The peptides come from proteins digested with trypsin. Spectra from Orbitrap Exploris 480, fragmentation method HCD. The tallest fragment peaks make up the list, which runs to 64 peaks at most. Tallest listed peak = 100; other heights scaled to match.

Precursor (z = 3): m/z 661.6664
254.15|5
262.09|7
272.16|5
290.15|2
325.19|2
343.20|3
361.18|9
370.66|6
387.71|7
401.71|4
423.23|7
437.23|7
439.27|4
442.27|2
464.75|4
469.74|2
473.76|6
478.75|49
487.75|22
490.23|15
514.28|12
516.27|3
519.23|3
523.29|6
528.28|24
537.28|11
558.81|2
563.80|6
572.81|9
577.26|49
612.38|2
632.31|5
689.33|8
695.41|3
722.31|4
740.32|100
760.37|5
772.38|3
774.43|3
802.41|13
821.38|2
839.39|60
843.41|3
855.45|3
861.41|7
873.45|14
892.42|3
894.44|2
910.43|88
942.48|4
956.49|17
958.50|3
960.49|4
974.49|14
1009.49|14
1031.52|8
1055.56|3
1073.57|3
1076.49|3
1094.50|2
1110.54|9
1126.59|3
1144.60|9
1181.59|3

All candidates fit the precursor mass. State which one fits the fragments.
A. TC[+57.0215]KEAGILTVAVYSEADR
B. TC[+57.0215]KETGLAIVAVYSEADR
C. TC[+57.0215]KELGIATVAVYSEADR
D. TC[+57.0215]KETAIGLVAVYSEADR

It is C, TC[+57.0215]KELGIATVAVYSEADR.

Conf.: 99%
Identified fragments:
254.15 int ATV-H2O
262.09 b(2)
272.16 int ATV
290.15 y(2)
343.20 int GIAT
361.18 y(3)
370.66 y(6)²⁺
401.71 b(7)²⁺
437.23 b(8)²⁺
478.75 b(9)-H2O²⁺
487.75 b(9)²⁺
490.23 y(4)
519.23 b(4)
528.28 b(10)-H2O²⁺
537.28 b(10)²⁺
563.80 b(11)-H2O²⁺
572.81 b(11)²⁺
577.26 y(5)
632.31 b(5)
689.33 b(6)
722.31 y(6)-H2O
740.32 y(6)
802.41 b(7)
821.38 y(7)-H2O
839.39 y(7)
855.45 b(8)-H2O
873.45 b(8)
892.42 y(8)-H2O
910.43 y(8)
956.49 b(9)-H2O
974.49 b(9)
1009.49 y(9)
1055.56 b(10)-H2O
1073.57 b(10)
1110.54 y(10)
1126.59 b(11)-H2O
1144.60 b(11)
1181.59 y(11)